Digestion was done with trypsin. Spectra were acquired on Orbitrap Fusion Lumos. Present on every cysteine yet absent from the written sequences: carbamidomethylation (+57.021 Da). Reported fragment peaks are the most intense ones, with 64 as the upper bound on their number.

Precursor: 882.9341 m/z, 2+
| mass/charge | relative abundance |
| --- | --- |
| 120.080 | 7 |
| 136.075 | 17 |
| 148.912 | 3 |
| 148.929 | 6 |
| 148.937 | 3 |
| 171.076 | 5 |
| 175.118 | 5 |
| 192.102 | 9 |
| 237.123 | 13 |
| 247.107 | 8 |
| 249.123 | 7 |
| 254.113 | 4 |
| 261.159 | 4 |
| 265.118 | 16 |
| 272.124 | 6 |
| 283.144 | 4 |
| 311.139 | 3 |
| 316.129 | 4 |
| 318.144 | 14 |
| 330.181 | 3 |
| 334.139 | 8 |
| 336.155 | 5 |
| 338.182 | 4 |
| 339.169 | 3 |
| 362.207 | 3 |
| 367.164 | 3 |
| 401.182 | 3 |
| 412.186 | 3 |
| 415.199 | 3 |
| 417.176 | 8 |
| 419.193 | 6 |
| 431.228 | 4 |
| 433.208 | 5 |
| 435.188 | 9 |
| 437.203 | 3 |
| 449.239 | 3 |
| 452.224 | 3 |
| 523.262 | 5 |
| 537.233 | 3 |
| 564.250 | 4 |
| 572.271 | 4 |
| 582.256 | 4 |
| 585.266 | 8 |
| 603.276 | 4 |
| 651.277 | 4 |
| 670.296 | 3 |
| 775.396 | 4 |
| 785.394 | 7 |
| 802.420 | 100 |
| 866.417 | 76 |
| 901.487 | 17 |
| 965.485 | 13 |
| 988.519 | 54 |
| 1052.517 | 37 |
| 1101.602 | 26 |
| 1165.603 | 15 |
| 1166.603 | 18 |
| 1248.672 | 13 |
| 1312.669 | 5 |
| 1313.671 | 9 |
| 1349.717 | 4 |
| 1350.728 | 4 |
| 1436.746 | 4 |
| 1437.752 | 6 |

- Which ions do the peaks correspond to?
  y1 175.118
y2 338.182
y3 452.224
y4 523.262
y5 670.296
y7 866.417
y8 965.485
y9 1052.517
y10 1165.603
y11 1312.669
b2 265.118
y7-64 802.420
y8-64 901.487
y9-64 988.519
y10-64 1101.602
y11-64 1248.672
y12-64 1349.717
y13-64 1436.746
b2-18 247.107
b3-18 334.139
b4-18 435.188
b5-18 582.256
a2 237.123
internal STF-18 318.144
internal STF 336.155
internal TFL 362.207
internal PVM[+15.9949]A 415.199
internal TSTF 437.203
internal STFL 449.239
imm F 120.080
imm Y 136.075
y10 isotope 1166.603
y12-64 isotope 1350.728
y13-64 isotope 1437.752

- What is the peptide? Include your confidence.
  #1 YTSTFLSVPVM[+15.9949]ANYR	confident